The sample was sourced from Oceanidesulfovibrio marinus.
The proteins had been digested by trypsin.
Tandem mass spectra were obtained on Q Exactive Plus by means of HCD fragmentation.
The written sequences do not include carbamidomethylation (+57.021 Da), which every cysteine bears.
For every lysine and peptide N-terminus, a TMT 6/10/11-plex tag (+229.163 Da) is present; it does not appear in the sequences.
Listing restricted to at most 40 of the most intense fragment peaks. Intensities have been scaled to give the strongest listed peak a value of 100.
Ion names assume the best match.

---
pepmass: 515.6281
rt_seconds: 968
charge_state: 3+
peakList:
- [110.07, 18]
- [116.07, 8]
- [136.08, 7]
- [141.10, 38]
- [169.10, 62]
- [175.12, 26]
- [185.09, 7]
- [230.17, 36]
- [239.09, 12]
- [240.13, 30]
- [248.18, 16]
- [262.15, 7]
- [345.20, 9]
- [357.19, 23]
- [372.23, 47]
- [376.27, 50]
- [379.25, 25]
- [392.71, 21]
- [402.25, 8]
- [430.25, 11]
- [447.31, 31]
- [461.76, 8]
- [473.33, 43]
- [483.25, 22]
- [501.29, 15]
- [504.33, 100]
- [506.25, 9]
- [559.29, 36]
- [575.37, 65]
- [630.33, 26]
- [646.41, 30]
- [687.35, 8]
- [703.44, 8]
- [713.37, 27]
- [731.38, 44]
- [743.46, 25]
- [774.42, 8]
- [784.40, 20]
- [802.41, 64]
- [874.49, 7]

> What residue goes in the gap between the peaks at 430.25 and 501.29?
Spacing 71.04 -> alanine (A), residue mass 71.04.

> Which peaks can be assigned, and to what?
376.27 y1 +K; 447.31 y2 +A; 504.33 y3 +G; 575.37 y4 +A; 646.41 y5 +A; 743.46 y6 +P; 372.23 y6²⁺; 430.25 b2 +AE; 501.29 b3 +A; 630.33 b4 +E; 731.38 b5 +T; 802.41 b6 +A; 713.37 b5-H2O; 784.40 b6-H2O; 402.25 a2; 774.42 a6; 141.10 int AP-CO; 169.10 int AP; 240.13 int APA; 230.17 cleaved tag

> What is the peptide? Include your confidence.
AEAETAPAAGAK - secure, 99%